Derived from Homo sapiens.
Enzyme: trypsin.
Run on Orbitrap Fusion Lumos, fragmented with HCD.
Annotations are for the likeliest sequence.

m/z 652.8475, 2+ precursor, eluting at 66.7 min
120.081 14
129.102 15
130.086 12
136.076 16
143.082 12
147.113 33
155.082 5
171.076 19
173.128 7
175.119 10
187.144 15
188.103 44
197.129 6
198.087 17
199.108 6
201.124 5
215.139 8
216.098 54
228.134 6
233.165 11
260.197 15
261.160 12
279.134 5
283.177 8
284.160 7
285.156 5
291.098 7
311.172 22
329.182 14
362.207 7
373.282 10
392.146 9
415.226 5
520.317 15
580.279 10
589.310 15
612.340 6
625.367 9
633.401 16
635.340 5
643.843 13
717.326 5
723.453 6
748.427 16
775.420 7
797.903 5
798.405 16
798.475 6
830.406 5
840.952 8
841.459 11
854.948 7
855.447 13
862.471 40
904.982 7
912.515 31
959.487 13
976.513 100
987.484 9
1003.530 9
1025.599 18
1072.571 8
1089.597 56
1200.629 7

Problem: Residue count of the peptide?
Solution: 11 residues in total.

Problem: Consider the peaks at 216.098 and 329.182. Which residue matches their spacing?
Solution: Subtraction gives 113.084, which matches the residue mass of leucine or isoleucine (L/I) (113.084).

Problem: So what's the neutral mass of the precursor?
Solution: From (m/z − 1.00728) × 2 we get 1303.680 Da.

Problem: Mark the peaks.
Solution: 129.102 = y1-H2O+ | 130.086 = y1-NH3+ | 147.113 = y1+ | 187.144 = internal-TL-CO | 188.103 = a2+ | 197.129 = internal-TL-H2O | 198.087 = b2-H2O+ | 215.139 = internal-TL | 216.098 = b2+ | 228.134 = internal-LN | 260.197 = y2+ | 311.172 = b3-H2O+ | 329.182 = b3+ | 373.282 = y3+ | 520.317 = y4+ | 633.401 = y5+ | 643.843 = prec-H2O++ | 748.427 = y6+ | 798.475 = y7-CH4SO+ | 862.471 = y7+ | 912.515 = y8-CH4SO+ | 959.487 = y8-NH3+ | 976.513 = y8+ | 1025.599 = y9-CH4SO+ | 1072.571 = y9-NH3+ | 1089.597 = y9+

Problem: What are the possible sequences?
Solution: NTLNNDIM(+15.99)LIK [secure]